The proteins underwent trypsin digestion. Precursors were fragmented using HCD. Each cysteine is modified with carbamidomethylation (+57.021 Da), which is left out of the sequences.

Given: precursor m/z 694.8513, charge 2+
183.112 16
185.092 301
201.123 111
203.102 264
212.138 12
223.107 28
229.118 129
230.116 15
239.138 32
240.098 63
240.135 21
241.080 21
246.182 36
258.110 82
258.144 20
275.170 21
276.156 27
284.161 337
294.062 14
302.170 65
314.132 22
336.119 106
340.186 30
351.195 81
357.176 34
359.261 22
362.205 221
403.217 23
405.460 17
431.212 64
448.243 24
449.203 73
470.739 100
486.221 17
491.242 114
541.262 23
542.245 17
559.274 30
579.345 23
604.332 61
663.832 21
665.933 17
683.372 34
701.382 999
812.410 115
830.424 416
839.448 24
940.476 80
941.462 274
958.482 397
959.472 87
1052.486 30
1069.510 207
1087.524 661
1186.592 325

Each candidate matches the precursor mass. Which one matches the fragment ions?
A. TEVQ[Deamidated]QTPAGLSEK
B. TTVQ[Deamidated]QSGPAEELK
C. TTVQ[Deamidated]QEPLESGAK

TTVQ[Deamidated]QEPLESGAK, listed as C. Tally of matched b and y ions: 4 for A, 8 for B and 14 for C.

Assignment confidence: 0.99
Peak annotations:
701.38 → y7
1087.52 → y10
830.42 → y8
958.48 → y9
284.16 → b3-H2O
1186.59 → y11
185.09 → b2-H2O
941.46 → y9-NH3
203.10 → b2
362.21 → y4
1069.51 → y10-H2O
229.12 → internal VQ[Deamidated]
812.41 → y8-H2O
491.24 → y5
201.12 → y2-NH3
470.74 → y9-H2O 2+
258.11 → internal Q[Deamidated]Q
351.20 → y7 2+
940.48 → y9-H2O
302.17 → b3
431.21 → b4
604.33 → y6
357.18 → internal VQ[Deamidated]Q
683.37 → y7-H2O
559.27 → b5
340.19 → internal EPL
403.22 → a4
541.26 → b5-H2O
275.17 → y3
258.14 → y3-NH3
486.22 → internal VQ[Deamidated]QE
542.25 → b5-NH3